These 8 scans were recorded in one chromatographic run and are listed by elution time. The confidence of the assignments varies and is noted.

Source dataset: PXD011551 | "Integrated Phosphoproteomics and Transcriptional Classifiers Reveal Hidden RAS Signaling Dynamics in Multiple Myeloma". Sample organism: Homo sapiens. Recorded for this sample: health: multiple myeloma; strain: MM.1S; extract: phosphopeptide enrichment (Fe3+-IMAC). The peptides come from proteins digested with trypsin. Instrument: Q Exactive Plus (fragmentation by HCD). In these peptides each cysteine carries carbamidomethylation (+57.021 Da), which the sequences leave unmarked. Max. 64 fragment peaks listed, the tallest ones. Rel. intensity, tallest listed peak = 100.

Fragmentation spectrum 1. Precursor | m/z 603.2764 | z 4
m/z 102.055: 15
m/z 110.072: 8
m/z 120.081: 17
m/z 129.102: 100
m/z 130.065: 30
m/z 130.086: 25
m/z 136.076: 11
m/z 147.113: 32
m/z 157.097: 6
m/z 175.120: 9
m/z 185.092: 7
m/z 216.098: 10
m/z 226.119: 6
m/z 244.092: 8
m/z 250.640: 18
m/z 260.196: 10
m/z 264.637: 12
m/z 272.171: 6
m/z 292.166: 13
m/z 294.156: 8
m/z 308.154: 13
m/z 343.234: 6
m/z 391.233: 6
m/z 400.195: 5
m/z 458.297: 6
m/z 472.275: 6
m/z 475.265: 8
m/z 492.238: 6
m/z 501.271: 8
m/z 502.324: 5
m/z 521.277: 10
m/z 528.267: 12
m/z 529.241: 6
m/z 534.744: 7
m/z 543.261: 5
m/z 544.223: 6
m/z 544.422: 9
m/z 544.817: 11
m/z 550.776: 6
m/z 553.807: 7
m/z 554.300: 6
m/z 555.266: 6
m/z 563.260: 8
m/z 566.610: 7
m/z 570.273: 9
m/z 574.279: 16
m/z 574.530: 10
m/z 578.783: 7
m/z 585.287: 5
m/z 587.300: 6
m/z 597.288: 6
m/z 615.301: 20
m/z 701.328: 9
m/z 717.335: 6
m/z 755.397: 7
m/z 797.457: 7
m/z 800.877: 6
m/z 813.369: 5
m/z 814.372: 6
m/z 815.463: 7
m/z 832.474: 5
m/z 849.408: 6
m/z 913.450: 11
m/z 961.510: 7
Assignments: 147.113 -> y1 +K, 501.271 -> y4 +PQE, 717.335 -> y6 +DT, 528.267 -> b4, 264.637 -> b4²⁺, 615.301 -> b5 +S, 308.154 -> b5²⁺, 400.195 -> b7²⁺ +PS, 129.102 -> y1-H2O, 130.086 -> y1-NH3, 585.287 -> y5-NH3, 800.877 -> y14-H3PO4²⁺, 849.408 -> y15-H3PO4²⁺, 597.288 -> b5-H2O, 492.238 -> b9-H3PO4²⁺, 587.300 -> a5, 578.783 -> precursor-H3PO4⁴⁺, 102.055 -> imm(E), 110.072 -> imm(H), 120.081 -> imm(F)
Candidates:
* SRFHSPST[+79.9663]TWSPNKDTPQEK (confidence 30%)
* SRFHSPSTT[+79.9663]WSPNKDTPQEK (confidence 25%)
* SRFHSPSTTWS[+79.9663]PNKDTPQEK (confidence 20%)
* SRFHSPS[+79.9663]TTWSPNKDTPQEK (confidence 10%)
Protein match: Protein SCAF11 (SCAF11, Q99590)
Measured neutral mass: 2409.076 Da

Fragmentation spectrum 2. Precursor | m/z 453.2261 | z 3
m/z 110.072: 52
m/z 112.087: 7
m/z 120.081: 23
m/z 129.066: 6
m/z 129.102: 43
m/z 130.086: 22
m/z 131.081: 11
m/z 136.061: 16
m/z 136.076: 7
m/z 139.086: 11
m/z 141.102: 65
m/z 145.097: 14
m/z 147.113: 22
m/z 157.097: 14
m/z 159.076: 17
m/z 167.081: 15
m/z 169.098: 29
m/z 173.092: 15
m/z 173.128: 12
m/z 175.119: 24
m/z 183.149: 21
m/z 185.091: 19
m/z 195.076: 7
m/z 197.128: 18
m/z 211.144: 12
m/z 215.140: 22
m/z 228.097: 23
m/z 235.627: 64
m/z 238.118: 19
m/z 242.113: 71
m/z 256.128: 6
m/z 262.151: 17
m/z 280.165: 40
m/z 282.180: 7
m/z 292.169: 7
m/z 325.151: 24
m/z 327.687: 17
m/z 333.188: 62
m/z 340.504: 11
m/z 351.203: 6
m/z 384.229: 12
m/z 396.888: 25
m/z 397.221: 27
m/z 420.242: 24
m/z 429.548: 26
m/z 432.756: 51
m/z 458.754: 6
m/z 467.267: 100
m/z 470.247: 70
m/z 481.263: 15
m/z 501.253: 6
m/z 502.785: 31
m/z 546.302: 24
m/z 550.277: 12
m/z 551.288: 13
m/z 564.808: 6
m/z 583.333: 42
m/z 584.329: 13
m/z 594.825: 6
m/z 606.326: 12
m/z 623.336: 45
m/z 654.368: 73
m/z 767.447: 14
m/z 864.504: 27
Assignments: 175.119 -> y1 +R, 262.151 -> y2 +S, 333.188 -> y3 +A, 470.247 -> y4 +H, 235.627 -> y4²⁺, 583.333 -> y5 +L, 292.169 -> y5²⁺, 654.368 -> y6 +A, 327.687 -> y6²⁺, 767.447 -> y7 +L, 384.229 -> y7²⁺, 864.504 -> y8 +P, 432.756 -> y8²⁺, 429.548 -> y12³⁺, 169.098 -> b2 +AP, 256.128 -> b3 +S, 467.267 -> y9-H3PO4²⁺, 502.785 -> y10-H3PO4²⁺, 546.302 -> y11-H3PO4²⁺, 594.825 -> y12-H3PO4²⁺, 238.118 -> b3-H2O, 606.326 -> b7-H3PO4, 141.102 -> a2, 131.081 -> int SA-CO, 157.097 -> int PS-CO, 159.076 -> int SA, 167.081 -> int PS-H2O, 183.149 -> int PL-CO, 185.091 -> int PS, 211.144 -> int PL, 282.180 -> int PLA, 110.072 -> imm(H), 112.087 -> imm(R-NH3)
Candidates:
* APSAS[+79.9663]PLALHASR (confidence 99%)
Modifications: phosphorylation on S5
Elemental formula: C55H93N18O20P
Monoisotopic mass: 1356.6551 Da
Precursor mass error: +1.0 ppm
Protein match: MICAL-like protein 1 (MICALL1, Q8N3F8)
Measured neutral mass: 1356.656 Da
Residues the ladder does not order: A4-S5

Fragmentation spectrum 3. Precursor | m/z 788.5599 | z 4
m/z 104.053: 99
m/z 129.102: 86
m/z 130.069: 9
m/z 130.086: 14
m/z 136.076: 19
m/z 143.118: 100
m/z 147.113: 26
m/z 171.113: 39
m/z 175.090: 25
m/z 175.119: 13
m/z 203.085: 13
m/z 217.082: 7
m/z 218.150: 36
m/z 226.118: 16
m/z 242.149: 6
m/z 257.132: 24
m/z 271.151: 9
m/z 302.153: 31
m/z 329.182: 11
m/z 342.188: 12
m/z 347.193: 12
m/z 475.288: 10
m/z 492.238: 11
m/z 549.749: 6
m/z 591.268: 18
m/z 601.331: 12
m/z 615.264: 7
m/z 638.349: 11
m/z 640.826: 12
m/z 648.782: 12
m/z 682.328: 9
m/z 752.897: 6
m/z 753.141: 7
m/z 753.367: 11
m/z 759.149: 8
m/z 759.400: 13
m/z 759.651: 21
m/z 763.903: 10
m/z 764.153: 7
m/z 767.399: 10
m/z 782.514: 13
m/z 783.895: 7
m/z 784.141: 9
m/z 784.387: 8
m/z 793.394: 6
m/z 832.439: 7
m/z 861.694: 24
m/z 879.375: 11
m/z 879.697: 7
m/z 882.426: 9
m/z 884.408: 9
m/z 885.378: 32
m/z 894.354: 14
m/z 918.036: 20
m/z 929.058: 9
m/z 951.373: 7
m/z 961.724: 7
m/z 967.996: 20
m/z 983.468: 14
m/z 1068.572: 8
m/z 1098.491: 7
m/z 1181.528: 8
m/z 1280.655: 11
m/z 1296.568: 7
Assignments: 147.113 -> y1 +K, 218.150 -> y2 +A, 347.193 -> y3 +E, 475.288 -> y4 +K, 638.349 -> y5 +Y, 767.399 -> y6 +E, 882.426 -> y7 +D, 983.468 -> y8 +T, 492.238 -> y8²⁺, 1098.491 -> y9 +D, 549.749 -> y9²⁺, 171.113 -> b2 +GL, 302.153 -> b3 +M, 129.102 -> y1-H2O, 130.086 -> y1-NH3, 329.182 -> y3-H2O, 1181.528 -> y10-H3PO4, 591.268 -> y10-H3PO4²⁺, 1296.568 -> y11-H3PO4, 648.782 -> y11-H3PO4²⁺, 143.118 -> a2, 175.090 -> int MA-CO, 203.085 -> int MA, 217.082 -> int DT, 271.151 -> int GGR, 342.188 -> int AGGR, 104.053 -> imm(M), 136.076 -> imm(Y)
Candidates:
* GLMAGGRPEGQYS[+79.9663]EDEDT[+79.9663]DTDEYKEAK (confidence 80%)
* GLMAGGRPEGQY[+79.9663]SEDEDT[+79.9663]DTDEYKEAK (confidence 20%)
Protein match: Chaperone Ric-8A (RIC8A, Q9NPQ8)
Measured neutral mass: 3150.210 Da

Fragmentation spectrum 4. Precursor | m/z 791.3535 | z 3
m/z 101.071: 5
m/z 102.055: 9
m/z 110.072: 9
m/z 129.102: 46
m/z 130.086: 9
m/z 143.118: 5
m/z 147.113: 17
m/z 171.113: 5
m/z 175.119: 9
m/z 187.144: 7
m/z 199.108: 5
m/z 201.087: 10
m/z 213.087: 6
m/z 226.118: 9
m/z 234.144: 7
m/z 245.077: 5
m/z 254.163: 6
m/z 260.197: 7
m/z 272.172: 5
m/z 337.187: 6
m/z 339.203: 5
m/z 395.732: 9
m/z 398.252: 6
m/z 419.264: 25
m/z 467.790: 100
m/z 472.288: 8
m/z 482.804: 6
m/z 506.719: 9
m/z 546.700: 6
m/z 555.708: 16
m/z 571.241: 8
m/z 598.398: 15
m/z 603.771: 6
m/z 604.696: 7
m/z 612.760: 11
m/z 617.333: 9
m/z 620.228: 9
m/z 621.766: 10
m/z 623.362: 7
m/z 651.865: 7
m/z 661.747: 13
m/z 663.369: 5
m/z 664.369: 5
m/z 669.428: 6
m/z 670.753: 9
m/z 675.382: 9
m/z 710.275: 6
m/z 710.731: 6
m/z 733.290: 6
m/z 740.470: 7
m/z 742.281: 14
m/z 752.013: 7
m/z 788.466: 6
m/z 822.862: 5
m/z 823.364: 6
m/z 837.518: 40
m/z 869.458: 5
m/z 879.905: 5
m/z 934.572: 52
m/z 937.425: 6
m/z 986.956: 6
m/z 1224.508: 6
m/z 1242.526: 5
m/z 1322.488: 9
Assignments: 147.113 -> y1 +K, 260.197 -> y2 +I, 187.144 -> y3²⁺ +L, 598.398 -> y5 +PQ, 669.428 -> y6 +A, 740.470 -> y7 +A, 837.518 -> y8 +P, 419.264 -> y8²⁺, 934.572 -> y9 +P, 467.790 -> y9²⁺, 604.696 -> b9²⁺, 129.102 -> y1-H2O, 130.086 -> y1-NH3, 823.364 -> y15-NH3²⁺, 555.708 -> b9-H3PO4²⁺, 620.228 -> b10-H3PO4²⁺, 670.753 -> b11-H3PO4²⁺, 710.731 -> b11-H2O²⁺, 171.113 -> int TP-CO, 199.108 -> int TP, 226.118 -> int PQ, 245.077 -> int DE, 337.187 -> int PPAA, 339.203 -> int PQL, 101.071 -> imm(Q), 102.055 -> imm(E)
Candidates:
* KRES[+79.9663]ESES[+79.9663]DETPPAAPQLIK (confidence 35%)
* KRES[+79.9663]ES[+79.9663]ESDETPPAAPQLIK (confidence 35%)
* KRESES[+79.9663]ES[+79.9663]DETPPAAPQLIK (confidence 25%)
Protein match: H/ACA ribonucleoprotein complex subunit DKC1 (DKC1, O60832)
Measured neutral mass: 2371.039 Da

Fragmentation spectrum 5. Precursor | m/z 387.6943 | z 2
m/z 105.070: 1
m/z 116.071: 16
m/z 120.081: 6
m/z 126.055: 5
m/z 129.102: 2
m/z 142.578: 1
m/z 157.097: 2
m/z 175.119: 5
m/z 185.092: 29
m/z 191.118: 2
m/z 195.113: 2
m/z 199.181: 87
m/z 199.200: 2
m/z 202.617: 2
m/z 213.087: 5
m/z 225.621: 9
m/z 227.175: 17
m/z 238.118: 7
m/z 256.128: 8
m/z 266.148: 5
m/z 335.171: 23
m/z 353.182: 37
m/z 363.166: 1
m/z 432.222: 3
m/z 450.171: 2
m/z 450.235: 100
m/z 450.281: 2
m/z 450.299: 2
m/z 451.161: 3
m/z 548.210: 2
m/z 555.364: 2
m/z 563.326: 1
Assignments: 116.071 -> y1 +P, 451.161 -> y4 +PAS[+79.9663], 548.210 -> y5 +P, 227.175 -> b2 +LL, 185.092 -> y2-H3PO4, 256.128 -> y3-H3PO4, 353.182 -> y4-H3PO4, 450.235 -> y5-H3PO4, 563.326 -> y6-H3PO4, 199.181 -> a2, 195.113 -> int PP, 266.148 -> int PPA
Candidates:
* LLPPAS[+79.9663]P (confidence 35%)
* LIPPAS[+79.9663]P (confidence 30%)
* ILPPAS[+79.9663]P (confidence 30%)
Measured neutral mass: 773.374 Da

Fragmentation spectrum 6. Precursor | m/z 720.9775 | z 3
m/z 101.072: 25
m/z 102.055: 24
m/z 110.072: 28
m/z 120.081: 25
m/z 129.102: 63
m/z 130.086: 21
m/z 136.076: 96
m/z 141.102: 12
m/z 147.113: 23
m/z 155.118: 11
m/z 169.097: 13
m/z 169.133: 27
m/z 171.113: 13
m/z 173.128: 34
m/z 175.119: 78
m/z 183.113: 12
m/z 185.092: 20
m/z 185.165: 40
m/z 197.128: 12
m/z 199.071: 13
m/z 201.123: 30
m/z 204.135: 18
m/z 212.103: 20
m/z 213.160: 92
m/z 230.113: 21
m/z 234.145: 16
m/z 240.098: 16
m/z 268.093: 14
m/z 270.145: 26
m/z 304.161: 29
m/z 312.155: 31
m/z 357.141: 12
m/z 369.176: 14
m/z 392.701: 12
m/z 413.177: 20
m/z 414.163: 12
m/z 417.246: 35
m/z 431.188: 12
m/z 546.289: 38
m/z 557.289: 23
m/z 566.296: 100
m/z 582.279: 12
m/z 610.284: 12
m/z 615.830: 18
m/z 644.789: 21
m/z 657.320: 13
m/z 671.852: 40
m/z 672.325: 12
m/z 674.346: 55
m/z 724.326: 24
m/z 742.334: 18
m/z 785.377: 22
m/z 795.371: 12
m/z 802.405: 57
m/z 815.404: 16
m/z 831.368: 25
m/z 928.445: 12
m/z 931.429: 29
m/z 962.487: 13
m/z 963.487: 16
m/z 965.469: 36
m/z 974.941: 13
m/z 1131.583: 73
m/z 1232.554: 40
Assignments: 175.119 -> y1 +R, 304.161 -> y2 +E, 417.246 -> y3 +L, 546.289 -> y4 +E, 674.346 -> y5 +Q, 802.405 -> y6 +Q, 965.469 -> y7 +Y, 230.113 -> b2 +QT, 431.188 -> b5 +SGG, 742.334 -> b8 +PVD, 657.320 -> y5-NH3, 785.377 -> y6-NH3, 392.701 -> y6-H2O²⁺, 212.103 -> b2-H2O, 357.141 -> b4-NH3, 413.177 -> b5-H2O, 414.163 -> b5-NH3, 610.284 -> b7-NH3, 724.326 -> b8-H2O, 101.072 -> a1, 312.155 -> int PVD, 369.176 -> int GPVD, 102.055 -> imm(E), 136.076 -> imm(Y)
Candidates:
* QTSGGPVDASS[+79.9663]EYQQELER (confidence 70%)
* QTSGGPVDAS[+79.9663]SEYQQELER (confidence 30%)
Protein match: ATP synthase peripheral stalk subunit F6, mitochondrial (ATP5PF, P18859)
Measured neutral mass: 2159.911 Da

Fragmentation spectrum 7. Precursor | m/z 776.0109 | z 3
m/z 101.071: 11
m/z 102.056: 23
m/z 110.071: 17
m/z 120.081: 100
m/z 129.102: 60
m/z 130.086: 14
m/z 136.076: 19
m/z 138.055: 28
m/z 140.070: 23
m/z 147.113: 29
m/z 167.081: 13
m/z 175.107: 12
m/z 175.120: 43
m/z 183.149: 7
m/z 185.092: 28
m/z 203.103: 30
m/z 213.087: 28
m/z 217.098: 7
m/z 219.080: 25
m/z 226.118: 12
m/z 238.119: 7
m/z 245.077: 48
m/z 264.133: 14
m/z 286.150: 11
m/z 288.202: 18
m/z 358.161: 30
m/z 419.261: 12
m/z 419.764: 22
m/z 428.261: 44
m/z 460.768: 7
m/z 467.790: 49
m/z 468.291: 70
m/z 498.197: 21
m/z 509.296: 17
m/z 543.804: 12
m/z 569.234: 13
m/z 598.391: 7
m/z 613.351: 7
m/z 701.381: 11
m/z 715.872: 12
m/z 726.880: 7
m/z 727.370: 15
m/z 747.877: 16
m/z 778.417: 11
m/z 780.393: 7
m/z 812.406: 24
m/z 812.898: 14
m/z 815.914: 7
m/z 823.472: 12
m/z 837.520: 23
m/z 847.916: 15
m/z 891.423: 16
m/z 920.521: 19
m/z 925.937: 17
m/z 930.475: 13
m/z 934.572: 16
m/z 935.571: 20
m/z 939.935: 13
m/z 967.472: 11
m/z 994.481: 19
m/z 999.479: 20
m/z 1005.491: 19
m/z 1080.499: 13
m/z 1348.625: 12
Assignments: 175.120 -> y1 +R, 288.202 -> y2 +L, 778.417 -> y6, 994.481 -> y8 +DT, 747.877 -> y13²⁺, 812.406 -> y14²⁺ +E, 847.916 -> y15²⁺ +A, 891.423 -> y16²⁺ +S, 780.393 -> y14-CH4SO²⁺, 815.914 -> y15-CH4SO²⁺, 925.937 -> y17-H3PO4²⁺, 999.479 -> y18-H3PO4²⁺, 213.087 -> b2-H2O, 102.056 -> a1, 203.103 -> a2, 120.081 -> imm(F)
Candidates:
* ETFS[+79.9663]SAEGTVDKDTTIM[+15.9949]ELR (confidence 80%)
* ETFSS[+79.9663]AEGTVDKDTTIM[+15.9949]ELR (confidence 15%)
Protein match: Transcriptional regulator ATRX (ATRX, P46100)
Measured neutral mass: 2325.011 Da

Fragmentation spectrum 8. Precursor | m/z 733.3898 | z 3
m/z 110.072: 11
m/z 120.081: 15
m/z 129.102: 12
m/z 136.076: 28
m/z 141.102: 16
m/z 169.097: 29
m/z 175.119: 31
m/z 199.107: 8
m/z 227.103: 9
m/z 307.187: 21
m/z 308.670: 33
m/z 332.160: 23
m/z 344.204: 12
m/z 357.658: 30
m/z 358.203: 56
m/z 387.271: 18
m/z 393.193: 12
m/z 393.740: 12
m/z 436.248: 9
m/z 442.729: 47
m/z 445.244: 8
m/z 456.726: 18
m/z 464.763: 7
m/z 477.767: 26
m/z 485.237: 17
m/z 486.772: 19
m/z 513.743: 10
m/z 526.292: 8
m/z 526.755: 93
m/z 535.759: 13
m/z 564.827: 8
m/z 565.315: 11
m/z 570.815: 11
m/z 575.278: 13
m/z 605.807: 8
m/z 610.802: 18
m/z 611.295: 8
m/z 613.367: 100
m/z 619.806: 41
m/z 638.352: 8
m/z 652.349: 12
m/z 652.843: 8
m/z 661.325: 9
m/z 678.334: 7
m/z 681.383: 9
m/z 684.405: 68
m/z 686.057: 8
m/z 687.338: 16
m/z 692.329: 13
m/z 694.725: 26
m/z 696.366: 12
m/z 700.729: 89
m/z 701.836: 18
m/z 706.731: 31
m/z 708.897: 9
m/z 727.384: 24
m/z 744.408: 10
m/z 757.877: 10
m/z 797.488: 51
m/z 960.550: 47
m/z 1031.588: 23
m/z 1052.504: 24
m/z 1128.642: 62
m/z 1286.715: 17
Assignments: 175.119 -> y1 +R, 387.271 -> y3 +VL, 613.367 -> y5 +PE, 307.187 -> y5²⁺, 684.405 -> y6 +A, 797.488 -> y7 +L, 960.550 -> y8 +Y, 1031.588 -> y9 +A, 1128.642 -> y10 +P, 564.827 -> y10²⁺, 1286.715 -> y12 +GT, 357.658 -> b5²⁺, 456.726 -> b7²⁺ +VV, 485.237 -> b8²⁺ +G, 535.759 -> b9²⁺ +T, 619.806 -> b11²⁺ +PA, 757.877 -> b13²⁺ +YL, 308.670 -> b5-H3PO4²⁺, 358.203 -> b6-H3PO4²⁺, 436.248 -> b8-H3PO4²⁺, 1052.504 -> b9-H2O, 486.772 -> b9-H3PO4²⁺, 526.755 -> b9-H2O²⁺, 575.278 -> b10-H2O²⁺, 570.815 -> b11-H3PO4²⁺, 610.802 -> b11-H2O²⁺, 611.295 -> b11-NH3²⁺, 652.349 -> b12-H3PO4²⁺, 692.329 -> b12-H2O²⁺, 708.897 -> b13-H3PO4²⁺, 744.408 -> b14-H3PO4²⁺, 700.729 -> precursor-H3PO4³⁺, 727.384 -> precursor-H2O³⁺, 141.102 -> int PA-CO, 169.097 -> int PA, 199.107 -> int TP, 227.103 -> int PE, 332.160 -> int PAY, 445.244 -> int PAYL, 120.081 -> imm(F), 136.076 -> imm(Y)
Candidates:
* SFRRS[+79.9663]VVGTPAYLAPEVLR (confidence 70%)
* S[+79.9663]FRRSVVGTPAYLAPEVLR (confidence 30%)
Measured neutral mass: 2197.148 Da